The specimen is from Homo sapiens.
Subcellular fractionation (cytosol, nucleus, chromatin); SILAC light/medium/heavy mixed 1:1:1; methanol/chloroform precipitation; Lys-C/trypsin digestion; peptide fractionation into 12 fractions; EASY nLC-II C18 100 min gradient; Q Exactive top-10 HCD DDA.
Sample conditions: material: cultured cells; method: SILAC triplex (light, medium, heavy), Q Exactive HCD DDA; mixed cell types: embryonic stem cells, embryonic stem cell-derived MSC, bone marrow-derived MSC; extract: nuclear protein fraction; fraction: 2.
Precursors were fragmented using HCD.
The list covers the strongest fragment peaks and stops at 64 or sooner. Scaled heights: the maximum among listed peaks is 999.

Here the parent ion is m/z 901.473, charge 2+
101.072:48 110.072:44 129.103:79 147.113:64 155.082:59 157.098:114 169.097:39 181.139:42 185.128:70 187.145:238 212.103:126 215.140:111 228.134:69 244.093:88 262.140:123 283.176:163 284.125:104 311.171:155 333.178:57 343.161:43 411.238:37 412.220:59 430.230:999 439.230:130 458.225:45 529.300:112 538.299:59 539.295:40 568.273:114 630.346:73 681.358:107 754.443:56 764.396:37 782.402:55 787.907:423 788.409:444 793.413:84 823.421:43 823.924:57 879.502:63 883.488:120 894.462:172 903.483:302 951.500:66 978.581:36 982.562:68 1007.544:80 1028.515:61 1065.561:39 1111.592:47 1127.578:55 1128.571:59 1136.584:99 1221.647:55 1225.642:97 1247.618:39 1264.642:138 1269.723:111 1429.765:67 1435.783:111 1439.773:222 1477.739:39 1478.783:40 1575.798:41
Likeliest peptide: VGAPGGVQEITYTVPADK
Chance of being right: 0.99
PTMs: none
Chemical formula: C80H128N20O27
Theoretical neutral mass: 1800.9258 Da
Explained intensity: 65%
Protein: Far upstream element-binding protein 3 (FUBP3, Q96I24)
Taxon: Homo sapiens
Observed mass: 1800.931 Da
Peak annotations: 430.230 y4, 788.409 y15++ iso1, 787.907 y15++, 187.145 internal-IT-CO, 894.462 y8, 311.171 internal-PGGV, 1264.642 y11, 439.230 b6, 212.103 internal-PGG, 262.140 y2, 568.273 internal-PGGVQE, 157.098 b2, 529.300 y5, 215.140 internal-IT, 284.125 internal-PAD, 1136.584 y10, 793.413 y7, 1007.544 y9, 129.103 a2, 630.346 y6, 228.134 b3, 147.113 y1, 155.082 internal-PG, 412.220 y4-H2O, 538.299 b7, 823.924 y16++ iso1, 333.178 y3, 101.072 imm(Q), 823.421 y16++, 1247.618 y11-NH3, 169.097 internal-AP, 411.238 a6